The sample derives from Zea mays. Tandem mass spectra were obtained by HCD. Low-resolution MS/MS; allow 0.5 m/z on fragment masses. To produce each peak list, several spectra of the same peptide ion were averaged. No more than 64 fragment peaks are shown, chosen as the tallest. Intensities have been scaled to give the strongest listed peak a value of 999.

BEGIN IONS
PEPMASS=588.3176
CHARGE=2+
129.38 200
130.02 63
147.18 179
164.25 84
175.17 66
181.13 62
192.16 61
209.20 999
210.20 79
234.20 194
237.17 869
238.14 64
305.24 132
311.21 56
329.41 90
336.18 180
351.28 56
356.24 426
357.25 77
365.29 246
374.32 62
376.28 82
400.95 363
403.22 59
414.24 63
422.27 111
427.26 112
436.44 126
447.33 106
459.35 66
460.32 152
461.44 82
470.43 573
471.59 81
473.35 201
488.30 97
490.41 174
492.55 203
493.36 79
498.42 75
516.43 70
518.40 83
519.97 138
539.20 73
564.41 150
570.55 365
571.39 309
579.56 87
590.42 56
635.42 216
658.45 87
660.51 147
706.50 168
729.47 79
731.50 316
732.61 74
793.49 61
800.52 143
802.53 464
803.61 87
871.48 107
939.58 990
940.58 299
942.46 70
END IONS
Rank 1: HVHAAAAAAAASK - firm
Formula: C50H82N18O15; Calculated mass: 1174.6207 Da; Intensity explained: 68%; Backbone bonds with an ion: 11 of 12; Residues whose order the peaks leave open: none
Ions assigned: 147.18 is y1 | 234.20 is y2 | 305.24 is y3 | 376.28 is y4 | 447.33 is y5 | 518.40 is y6 | 660.51 is y8 | 731.50 is y9 | 802.53 is y10 | 939.58 is y11 | 470.43 is y11^2 | 519.97 is y12^2 | 237.17 is b2 | 374.32 is b3 | 516.43 is b5 | 658.45 is b7 | 729.47 is b8 | 365.29 is b8^2 | 800.52 is b9 | 400.95 is b9^2 | 871.48 is b10 | 436.44 is b10^2 | 942.46 is b11 | 356.24 is b3-H2O | 427.26 is b4-H2O | 498.42 is b5-H2O | 209.20 is a2 | 488.30 is a5 | 579.56 is precursor-H2O^2 | 357.25 is b3-H2O isotope | 732.61 is y9 isotope | 803.61 is y10 isotope | 940.58 is y11 isotope